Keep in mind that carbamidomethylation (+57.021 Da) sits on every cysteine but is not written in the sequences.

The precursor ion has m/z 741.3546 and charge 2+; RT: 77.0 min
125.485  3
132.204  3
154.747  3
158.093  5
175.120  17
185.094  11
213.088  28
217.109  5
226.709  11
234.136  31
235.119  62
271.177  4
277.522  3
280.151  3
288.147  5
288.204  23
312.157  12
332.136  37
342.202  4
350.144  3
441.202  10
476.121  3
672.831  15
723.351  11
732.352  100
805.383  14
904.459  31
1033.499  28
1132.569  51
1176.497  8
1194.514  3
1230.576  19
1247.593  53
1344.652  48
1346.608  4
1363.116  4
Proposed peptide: HPDVEVDGFS(-h2o)ELR - 0.35; else HPDVEVD(-h2o)GFSELR - 0.30; else HPDVEVDGFSE(-h2o)LR - 0.20
Same sequence; the site is what is uncertain.
From protein: Poly [ADP-ribose] polymerase 1 (PARP1, P09874)
Location: 66-78
Measured neutral mass: 1480.695 Da
Peak assignments, assuming the first:
mz,ion
158.093,y1-NH3
175.120,y1
185.094,int. PD-CO
213.088,int. PD
217.109,b2-H2O
235.119,b2
271.177,y2-NH3
288.204,y2
312.157,int. PDV
332.136,b3-H2O
350.144,b3
441.202,int. PDVE
672.831,y12^2
732.352,p-H2O^2
805.383,y7
904.459,y8
1033.499,y9
1132.569,y10
1176.497,b11-H2O
1194.514,b11
1230.576,y11-NH3
1247.593,y11
1344.652,y12

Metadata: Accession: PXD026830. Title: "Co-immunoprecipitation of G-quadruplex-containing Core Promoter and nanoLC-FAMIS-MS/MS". Taxonomy: Homo sapiens. Experimental condition: strain: HEK293T; material: nuclear extract; extract: pull-down with biotinylated G4-containing core promoter DNA; treatment: vehicle (DMSO). The digest was prepared with trypsin. Recorded with HCD fragmentation (instrument: Orbitrap Exploris 480).